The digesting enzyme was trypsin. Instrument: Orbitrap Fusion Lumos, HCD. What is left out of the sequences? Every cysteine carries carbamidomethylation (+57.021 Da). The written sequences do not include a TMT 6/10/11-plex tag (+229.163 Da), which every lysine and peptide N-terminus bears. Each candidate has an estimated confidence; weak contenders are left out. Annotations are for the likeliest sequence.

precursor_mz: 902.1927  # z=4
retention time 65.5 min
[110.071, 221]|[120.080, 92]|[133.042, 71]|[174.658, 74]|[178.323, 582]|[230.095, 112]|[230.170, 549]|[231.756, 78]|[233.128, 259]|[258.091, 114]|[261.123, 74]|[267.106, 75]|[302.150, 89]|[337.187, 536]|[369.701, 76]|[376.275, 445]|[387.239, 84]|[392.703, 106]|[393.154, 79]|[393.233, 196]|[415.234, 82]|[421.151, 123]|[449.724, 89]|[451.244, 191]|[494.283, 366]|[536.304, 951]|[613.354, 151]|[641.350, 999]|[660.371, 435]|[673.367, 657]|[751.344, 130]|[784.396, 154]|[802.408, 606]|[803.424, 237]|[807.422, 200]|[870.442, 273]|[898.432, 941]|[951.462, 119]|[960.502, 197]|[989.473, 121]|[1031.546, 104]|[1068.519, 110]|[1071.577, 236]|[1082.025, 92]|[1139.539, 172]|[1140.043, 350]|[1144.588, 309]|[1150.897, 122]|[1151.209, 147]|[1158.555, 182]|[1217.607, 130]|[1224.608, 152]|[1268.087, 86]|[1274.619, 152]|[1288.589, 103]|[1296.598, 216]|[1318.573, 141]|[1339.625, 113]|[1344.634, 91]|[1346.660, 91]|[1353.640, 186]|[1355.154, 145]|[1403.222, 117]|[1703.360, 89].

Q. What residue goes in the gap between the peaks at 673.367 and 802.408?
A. The separation is 129.041, consistent with glutamate (E) at residue mass 129.043.

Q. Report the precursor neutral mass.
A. 3604.742 Da [(m/z − 1.00728) × 4].

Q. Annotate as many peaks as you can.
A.
* 110.07 = H immonium
* 120.08 = F immonium
* 133.04 = C(cam) immonium
* 230.10 = PC-CO internal
* 230.17 = whole tag
* 233.13 = PY-CO internal
* 258.09 = PC internal
* 261.12 = PY internal
* 267.11 = EH internal
* 337.19 = y3++
* 376.28 = y1
* 392.70 = y4-H2O++
* 393.23 = b1
* 421.15 = CPY internal
* 451.24 = y5++
* 494.28 = b2
* 536.30 = y2
* 613.35 = a3
* 641.35 = b3
* 673.37 = y3
* 784.40 = y4-H2O
* 802.41 = y4
* 870.44 = a5
* 898.43 = b5
* 951.46 = b11++
* 960.50 = PEKNFD internal
* 1031.55 = y13++
* 1071.58 = y7
* 1082.03 = b13++
* 1139.54 = b14++
* 1140.04 = b14++ iso1
* 1144.59 = y15++
* 1158.56 = b7
* 1224.61 = y16++
* 1268.09 = b16++
* 1296.60 = b17++
* 1318.57 = b8
* 1344.63 = b18-NH3++

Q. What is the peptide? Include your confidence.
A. {"YTFPCPYCPEKNFDQEGLVEHCK": "firm"}

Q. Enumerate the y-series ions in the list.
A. y1, y2, y3, y4, y5, y7, y13, y15 and y16.

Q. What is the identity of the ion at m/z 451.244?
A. m/z 451.244 represents y5++, namely the last 5 residues (VEHCK), charge 2+.

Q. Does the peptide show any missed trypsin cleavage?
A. 1, after K11.